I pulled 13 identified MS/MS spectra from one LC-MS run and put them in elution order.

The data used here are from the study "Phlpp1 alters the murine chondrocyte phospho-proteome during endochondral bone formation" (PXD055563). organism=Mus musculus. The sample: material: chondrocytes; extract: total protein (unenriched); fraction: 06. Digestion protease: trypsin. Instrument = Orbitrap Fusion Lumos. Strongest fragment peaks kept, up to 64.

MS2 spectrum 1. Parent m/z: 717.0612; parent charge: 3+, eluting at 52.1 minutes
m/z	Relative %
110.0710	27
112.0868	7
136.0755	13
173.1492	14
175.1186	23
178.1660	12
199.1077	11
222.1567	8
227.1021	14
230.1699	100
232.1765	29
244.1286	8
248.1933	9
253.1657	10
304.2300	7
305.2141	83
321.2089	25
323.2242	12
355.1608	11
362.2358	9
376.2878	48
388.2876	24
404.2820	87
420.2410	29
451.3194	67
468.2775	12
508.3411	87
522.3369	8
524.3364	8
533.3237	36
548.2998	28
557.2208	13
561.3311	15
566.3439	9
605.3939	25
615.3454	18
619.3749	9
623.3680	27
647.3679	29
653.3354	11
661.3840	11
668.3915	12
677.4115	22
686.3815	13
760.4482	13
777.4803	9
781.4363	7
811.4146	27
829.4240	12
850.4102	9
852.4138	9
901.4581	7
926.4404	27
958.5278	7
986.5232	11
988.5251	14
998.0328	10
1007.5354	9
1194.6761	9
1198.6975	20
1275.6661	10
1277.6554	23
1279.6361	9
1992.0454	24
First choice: (+304.21)-DQVLRPEPEQSDK(+304.21) (confidence 90%)
Fragment matches:
y1	451.3194
y2	566.3439
y4	781.4363
y6	1007.5354
b1	420.2410
b2	548.2998
b3	647.3679
b4	760.4482
a3	619.3749
imm. R-NH3	112.0868
cleaved tag	305.2141

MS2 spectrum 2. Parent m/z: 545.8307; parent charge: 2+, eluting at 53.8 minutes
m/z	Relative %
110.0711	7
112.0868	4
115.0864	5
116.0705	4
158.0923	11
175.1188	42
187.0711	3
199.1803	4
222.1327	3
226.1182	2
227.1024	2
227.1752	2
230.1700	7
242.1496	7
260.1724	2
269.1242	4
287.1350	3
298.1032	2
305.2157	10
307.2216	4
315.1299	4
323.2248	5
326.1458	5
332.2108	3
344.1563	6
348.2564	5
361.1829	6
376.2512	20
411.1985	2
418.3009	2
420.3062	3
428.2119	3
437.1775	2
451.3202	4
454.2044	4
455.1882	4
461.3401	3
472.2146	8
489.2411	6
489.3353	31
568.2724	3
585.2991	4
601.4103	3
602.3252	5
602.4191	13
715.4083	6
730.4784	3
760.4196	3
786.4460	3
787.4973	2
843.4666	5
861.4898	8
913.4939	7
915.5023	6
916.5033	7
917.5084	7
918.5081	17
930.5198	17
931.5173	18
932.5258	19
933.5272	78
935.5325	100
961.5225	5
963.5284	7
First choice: (+304.21)-ALLQGER (confidence 99%)
Fragment matches:
y1	175.1188
y3	361.1829
y4	489.2411
y5	602.3252
y6	715.4083
b1	376.2512
b2	489.3353
b3	602.4191
b4	730.4784
b5	787.4973
y1-NH3	158.0923
y2-NH3	287.1350
y3-NH3	344.1563
y4-NH3	472.2146
y5-NH3	585.2991
a1	348.2564
a2	461.3401
internal QGE	315.1299
internal LQGE	428.2119
imm. R-NH3	112.0868
cleaved tag	305.2157

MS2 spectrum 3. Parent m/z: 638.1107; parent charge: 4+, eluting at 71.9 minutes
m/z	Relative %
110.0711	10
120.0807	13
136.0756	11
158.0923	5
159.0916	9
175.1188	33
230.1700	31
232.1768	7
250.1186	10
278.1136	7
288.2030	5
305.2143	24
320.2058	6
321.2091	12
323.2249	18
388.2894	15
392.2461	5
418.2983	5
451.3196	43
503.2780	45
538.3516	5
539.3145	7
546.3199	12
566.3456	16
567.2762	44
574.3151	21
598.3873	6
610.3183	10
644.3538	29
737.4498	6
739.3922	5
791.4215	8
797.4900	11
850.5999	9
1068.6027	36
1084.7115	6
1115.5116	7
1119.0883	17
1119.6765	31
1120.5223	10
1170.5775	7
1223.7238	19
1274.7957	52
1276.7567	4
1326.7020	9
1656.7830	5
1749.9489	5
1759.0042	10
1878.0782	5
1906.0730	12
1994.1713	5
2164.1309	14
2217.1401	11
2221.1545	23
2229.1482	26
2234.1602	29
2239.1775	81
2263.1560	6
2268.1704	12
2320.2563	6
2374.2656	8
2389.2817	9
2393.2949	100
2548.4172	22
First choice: (+304.21)-K(+304.21)ESEEDK(+304.21)FPVC(+57.02)IR (confidence 90%)
Fragment matches:
y1	175.1188
y2	288.2030
y5	644.3538
y6	791.4215
y7	1223.7238
b6	1326.7020
b7	1759.0042
b8	1906.0730
y1-NH3	158.0923
a8	1878.0782
imm. F	120.0807
cleaved tag	305.2143

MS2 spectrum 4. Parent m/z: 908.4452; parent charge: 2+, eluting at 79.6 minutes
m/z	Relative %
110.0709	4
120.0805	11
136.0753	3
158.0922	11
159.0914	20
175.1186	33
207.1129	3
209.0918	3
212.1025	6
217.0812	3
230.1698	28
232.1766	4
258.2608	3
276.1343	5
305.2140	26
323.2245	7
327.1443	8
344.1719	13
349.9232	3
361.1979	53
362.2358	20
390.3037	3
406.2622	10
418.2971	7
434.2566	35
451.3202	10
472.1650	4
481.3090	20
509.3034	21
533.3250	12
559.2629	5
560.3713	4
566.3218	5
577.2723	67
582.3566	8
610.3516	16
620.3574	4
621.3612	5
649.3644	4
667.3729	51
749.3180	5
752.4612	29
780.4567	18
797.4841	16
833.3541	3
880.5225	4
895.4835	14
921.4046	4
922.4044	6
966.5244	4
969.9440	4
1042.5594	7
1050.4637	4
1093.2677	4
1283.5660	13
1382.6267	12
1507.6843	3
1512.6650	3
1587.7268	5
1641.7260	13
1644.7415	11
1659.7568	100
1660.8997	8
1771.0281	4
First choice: (+304.21)-EVSFQATGDSEWR (confidence 99%)
Fragment matches:
y1	175.1186
y2	361.1979
y4	577.2723
y6	749.3180
y8	921.4046
y11	1283.5660
y12	1382.6267
b1	434.2566
b2	533.3250
b3	620.3574
b5	895.4835
b6	966.5244
y1-NH3	158.0922
y2-NH3	344.1719
y4-H2O	559.2629
a1	406.2622
imm. F	120.0805
imm. W	159.0914
cleaved tag	305.2140

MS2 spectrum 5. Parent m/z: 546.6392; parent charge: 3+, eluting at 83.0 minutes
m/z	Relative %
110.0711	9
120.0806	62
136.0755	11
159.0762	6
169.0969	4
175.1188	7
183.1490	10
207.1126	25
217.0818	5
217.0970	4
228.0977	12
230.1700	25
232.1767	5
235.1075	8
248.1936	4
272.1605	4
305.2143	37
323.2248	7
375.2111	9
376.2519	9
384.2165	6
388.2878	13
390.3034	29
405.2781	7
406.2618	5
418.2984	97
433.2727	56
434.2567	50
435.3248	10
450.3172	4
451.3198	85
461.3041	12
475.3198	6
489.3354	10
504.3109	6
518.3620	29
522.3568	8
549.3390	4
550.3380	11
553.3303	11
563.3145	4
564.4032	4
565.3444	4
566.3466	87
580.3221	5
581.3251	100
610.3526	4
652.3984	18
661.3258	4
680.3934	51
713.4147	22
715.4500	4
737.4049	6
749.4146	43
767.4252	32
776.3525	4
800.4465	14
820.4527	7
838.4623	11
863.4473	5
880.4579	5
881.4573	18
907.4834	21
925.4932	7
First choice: (+304.21)-EFVSASFDK(+304.21) (confidence 99%)
Fragment matches:
y1	451.3198
y2	566.3466
y3	713.4147
y4	800.4465
b1	434.2567
b2	581.3251
b3	680.3934
b4	767.4252
b5	838.4623
b6	925.4932
b2-H2O	563.3145
b4-H2O	749.4146
b5-H2O	820.4527
b6-H2O	907.4834
a1	406.2618
a2	553.3303
a3	652.3984
internal SA	159.0762
internal SF-CO	207.1126
internal SF-H2O	217.0970
internal SF	235.1075
imm. F	120.0806
cleaved tag	305.2143

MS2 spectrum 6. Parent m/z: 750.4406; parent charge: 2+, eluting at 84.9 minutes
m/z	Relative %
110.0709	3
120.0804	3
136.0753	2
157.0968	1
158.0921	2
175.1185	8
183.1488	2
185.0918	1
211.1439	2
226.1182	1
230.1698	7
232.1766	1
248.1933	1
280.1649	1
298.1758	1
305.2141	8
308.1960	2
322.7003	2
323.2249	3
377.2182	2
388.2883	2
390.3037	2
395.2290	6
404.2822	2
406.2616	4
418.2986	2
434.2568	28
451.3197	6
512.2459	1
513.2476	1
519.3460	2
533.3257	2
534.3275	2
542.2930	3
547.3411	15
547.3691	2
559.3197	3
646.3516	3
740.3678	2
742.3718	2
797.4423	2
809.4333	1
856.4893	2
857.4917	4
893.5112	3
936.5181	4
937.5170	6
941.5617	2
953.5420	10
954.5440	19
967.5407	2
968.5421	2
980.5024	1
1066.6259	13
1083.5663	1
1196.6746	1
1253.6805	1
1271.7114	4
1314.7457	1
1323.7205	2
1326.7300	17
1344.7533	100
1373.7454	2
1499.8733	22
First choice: (+304.21)-ELPPLSPSLSR (confidence 99%)
Fragment matches:
y1	175.1185
y5	559.3197
y5^2	280.1649
y6	646.3516
y8	856.4893
y9	953.5420
y10	1066.6259
b1	434.2568
b2	547.3411
b6	941.5617
y1-NH3	158.0921
y5-NH3	542.2930
y9-NH3	936.5181
a1	406.2616
a2	519.3460
precursor	1499.8733
internal PLS	298.1758
internal LPP	308.1960
internal PPLS	395.2290
cleaved tag	305.2141

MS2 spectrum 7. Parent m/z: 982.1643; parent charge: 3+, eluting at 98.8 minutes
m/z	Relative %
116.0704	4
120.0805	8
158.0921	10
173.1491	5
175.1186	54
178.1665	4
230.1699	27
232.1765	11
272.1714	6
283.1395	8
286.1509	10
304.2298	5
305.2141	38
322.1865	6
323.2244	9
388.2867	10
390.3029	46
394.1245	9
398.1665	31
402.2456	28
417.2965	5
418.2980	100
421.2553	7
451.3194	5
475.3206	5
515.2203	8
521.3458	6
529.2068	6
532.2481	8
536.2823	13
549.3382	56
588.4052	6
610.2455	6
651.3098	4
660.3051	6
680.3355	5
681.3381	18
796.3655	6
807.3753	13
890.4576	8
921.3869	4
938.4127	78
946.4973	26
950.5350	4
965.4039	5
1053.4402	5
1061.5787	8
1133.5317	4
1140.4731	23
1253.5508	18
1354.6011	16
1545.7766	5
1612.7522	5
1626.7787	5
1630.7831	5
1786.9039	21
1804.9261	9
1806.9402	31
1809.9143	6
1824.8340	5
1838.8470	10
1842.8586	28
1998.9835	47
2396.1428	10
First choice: (+304.21)-LMPGQDPDK(+304.21)TISDMFQNQDR (confidence 99%)
Fragment matches:
y1	175.1186
y4	532.2481
y5	660.3051
y6	807.3753
y7	938.4127
y8	1053.4402
y9	1140.4731
y10	1253.5508
y11	1354.6011
y12	1786.9039
y14	1998.9835
y18	2396.1428
b1	418.2980
b2	549.3382
b6	946.4973
y1-NH3	158.0921
y4-NH3	515.2203
y7-NH3	921.3869
a1	390.3029
a2	521.3458
internal PGQ	283.1395
internal PGQD	398.1665
internal PGQDPD	610.2455
imm. F	120.0805
cleaved tag	305.2141

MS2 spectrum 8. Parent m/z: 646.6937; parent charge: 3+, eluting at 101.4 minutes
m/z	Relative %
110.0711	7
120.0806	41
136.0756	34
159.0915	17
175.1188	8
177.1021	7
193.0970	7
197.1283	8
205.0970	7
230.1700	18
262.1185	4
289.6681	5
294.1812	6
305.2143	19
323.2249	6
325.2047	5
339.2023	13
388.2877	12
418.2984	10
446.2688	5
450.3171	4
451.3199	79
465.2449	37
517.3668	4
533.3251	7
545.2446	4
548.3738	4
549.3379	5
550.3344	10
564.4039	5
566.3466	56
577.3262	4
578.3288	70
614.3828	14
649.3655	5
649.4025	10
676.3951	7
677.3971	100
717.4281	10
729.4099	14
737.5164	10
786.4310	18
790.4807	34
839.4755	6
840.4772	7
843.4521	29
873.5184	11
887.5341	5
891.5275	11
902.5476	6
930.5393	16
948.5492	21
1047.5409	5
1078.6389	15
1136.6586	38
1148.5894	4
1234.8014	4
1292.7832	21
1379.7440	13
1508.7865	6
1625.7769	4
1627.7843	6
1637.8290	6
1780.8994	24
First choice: (+304.21)-C(+57.02)LVLTGFGGYDK(+304.21) (confidence 99%)
Fragment matches:
y1	451.3199
y2	566.3466
y3	729.4099
y4	786.4310
y5	843.4521
y7	1047.5409
y8	1148.5894
b1	465.2449
b2	578.3288
b3	677.3971
b4	790.4807
b5	891.5275
b6	948.5492
b5-H2O	873.5184
b6-H2O	930.5393
a2	550.3344
a3	649.4025
internal GF-CO	177.1021
internal GF	205.0970
internal GFG	262.1185
imm. F	120.0806
imm. Y	136.0756
cleaved tag	305.2143

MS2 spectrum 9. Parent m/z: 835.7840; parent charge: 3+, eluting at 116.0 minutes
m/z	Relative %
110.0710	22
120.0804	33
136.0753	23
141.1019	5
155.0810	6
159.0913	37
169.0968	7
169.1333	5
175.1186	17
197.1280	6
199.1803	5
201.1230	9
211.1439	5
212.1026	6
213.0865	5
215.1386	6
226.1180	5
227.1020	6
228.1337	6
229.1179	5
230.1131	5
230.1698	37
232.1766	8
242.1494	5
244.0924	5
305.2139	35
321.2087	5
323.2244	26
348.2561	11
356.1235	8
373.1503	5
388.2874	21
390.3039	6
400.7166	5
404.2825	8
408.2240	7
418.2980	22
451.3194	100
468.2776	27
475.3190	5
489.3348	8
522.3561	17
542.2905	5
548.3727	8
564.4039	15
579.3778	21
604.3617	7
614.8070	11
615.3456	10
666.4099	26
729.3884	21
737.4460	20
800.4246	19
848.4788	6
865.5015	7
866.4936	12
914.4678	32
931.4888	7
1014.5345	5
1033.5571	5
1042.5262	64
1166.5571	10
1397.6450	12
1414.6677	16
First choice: (+304.21)-YFNANQWADILQASGAK(+304.21) (confidence 99%)
Fragment matches:
y1	451.3194
y2	522.3561
y3	579.3778
y4	666.4099
y5	737.4460
y6	865.5015
b1	468.2776
b2	615.3456
b3	729.3884
b4	800.4246
b5	914.4678
b6	1042.5262
b9	1414.6677
y6-NH3	848.4788
b9-NH3	1397.6450
a6	1014.5345
internal DI-CO	201.1230
internal DI	229.1179
internal LQ	242.1494
internal WAD	373.1503
imm. F	120.0804
imm. Y	136.0753
imm. W	159.0913
cleaved tag	305.2139

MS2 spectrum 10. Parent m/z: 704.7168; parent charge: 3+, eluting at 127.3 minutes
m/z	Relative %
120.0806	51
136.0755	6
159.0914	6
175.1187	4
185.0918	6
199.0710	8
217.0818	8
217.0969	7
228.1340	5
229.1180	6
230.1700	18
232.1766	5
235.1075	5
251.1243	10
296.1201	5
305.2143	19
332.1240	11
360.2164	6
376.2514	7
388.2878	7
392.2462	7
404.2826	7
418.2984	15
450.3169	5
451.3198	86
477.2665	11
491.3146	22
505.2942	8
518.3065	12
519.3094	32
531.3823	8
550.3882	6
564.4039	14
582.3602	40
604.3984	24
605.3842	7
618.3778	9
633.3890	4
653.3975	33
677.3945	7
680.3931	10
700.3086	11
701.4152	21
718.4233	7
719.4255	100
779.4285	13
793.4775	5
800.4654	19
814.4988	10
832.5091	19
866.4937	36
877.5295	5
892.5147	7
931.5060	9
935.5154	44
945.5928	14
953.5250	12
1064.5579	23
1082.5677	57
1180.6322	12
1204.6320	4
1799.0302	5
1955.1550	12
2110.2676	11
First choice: (+304.21)-SVLDFSEVMFAMK(+304.21) (confidence 99%)
Fragment matches:
y1	451.3198
y2	582.3602
y3	653.3975
y4	800.4654
y5	931.5060
b1	392.2462
b2	491.3146
b3	604.3984
b4	719.4255
b5	866.4937
b6	953.5250
b7	1082.5677
b4-H2O	701.4152
b6-H2O	935.5154
b7-H2O	1064.5579
internal SE-H2O	199.0710
internal SE	217.0818
internal FS-H2O	217.0969
internal LD	229.1180
internal FS	235.1075
imm. F	120.0806
cleaved tag	305.2143

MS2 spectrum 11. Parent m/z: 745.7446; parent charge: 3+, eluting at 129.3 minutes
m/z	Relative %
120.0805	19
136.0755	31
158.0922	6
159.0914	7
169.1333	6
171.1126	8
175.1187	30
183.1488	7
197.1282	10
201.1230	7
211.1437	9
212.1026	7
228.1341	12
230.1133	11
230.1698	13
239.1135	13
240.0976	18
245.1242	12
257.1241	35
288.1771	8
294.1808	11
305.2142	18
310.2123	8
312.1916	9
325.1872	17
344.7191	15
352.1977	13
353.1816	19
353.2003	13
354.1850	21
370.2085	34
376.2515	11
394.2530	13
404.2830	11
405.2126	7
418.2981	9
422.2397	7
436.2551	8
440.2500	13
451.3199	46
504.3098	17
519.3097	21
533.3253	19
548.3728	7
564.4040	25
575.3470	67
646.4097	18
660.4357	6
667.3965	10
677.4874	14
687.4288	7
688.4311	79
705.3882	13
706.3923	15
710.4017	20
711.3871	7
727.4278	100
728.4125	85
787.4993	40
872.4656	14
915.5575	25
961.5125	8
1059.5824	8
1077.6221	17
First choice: (+304.21)-AQALVQYLEEPLTQVAAS (confidence 90%)
Fragment matches:
b1	376.2515
b2	504.3098
b3	575.3470
b4	688.4311
b5	787.4993
b6	915.5575
y3-H2O	230.1133
a4	660.4357
internal PLT-H2O	294.1808
internal PLT	312.1916
internal QVAA	370.2085
internal QYL	405.2126
internal PLTQ	440.2500
imm. Y	136.0755
cleaved tag	305.2142

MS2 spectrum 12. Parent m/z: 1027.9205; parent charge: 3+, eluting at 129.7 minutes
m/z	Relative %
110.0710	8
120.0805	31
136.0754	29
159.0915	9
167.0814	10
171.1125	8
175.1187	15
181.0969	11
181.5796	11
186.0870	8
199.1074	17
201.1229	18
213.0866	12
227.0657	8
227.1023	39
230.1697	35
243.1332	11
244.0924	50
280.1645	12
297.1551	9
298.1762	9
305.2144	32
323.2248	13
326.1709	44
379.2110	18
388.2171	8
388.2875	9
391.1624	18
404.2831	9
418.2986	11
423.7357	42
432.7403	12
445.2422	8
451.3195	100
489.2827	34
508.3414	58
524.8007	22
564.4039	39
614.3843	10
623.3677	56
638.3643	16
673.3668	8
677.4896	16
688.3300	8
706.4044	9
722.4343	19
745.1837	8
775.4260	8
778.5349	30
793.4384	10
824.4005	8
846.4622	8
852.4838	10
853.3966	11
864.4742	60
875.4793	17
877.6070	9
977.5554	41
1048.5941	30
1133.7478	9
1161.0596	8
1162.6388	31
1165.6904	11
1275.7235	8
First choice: (+304.21)-VNTSSALANISLALEQGC(+57.02)AVTLLK(+304.21) (confidence 99%)
Fragment matches:
y1	451.3195
y2	564.4039
y3	677.4896
y4	778.5349
y5	877.6070
y8	1165.6904
b1	404.2831
b4	706.4044
b5	793.4384
b6	864.4742
b7	977.5554
b8	1048.5941
b9	1162.6388
b10	1275.7235
b5-H2O	775.4260
b6-H2O	846.4622
cleaved tag	305.2144

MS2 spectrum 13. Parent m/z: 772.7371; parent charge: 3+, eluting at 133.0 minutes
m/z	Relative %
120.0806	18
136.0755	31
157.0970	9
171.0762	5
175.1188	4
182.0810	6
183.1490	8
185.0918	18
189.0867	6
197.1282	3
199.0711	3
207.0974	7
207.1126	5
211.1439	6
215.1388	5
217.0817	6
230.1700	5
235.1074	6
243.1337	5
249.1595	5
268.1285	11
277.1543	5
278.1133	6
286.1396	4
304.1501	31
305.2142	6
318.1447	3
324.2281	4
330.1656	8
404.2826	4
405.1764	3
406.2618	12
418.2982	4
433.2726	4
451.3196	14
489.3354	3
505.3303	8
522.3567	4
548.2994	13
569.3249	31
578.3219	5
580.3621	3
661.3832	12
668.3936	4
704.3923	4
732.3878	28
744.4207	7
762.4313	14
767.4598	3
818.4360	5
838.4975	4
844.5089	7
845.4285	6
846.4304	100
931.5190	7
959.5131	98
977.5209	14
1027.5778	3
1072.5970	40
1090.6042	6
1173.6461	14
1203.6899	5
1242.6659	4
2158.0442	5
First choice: (+304.21)-TYYNLITSFSELYLPST (confidence 99%)
Fragment matches:
y2	207.0974
y3	304.1501
b1	406.2618
b2	569.3249
b3	732.3878
b4	846.4304
b5	959.5131
b6	1072.5970
b7	1173.6461
y2-H2O	189.0867
y3-H2O	286.1396
b8-H2O	1242.6659
a3	704.3923
a4	818.4360
a5	931.5190
internal PS-CO	157.0970
internal LP-CO	183.1490
internal PS	185.0918
internal IT-H2O	197.1282
internal SE-H2O	199.0711
internal SF-CO	207.1126
internal LP	211.1439
internal IT	215.1388
internal SE	217.0817
internal SF	235.1074
internal EL	243.1337
internal LY-CO	249.1595
internal LY	277.1543
internal YN	278.1133
internal SEL	330.1656
imm. F	120.0806
imm. Y	136.0755
cleaved tag	305.2142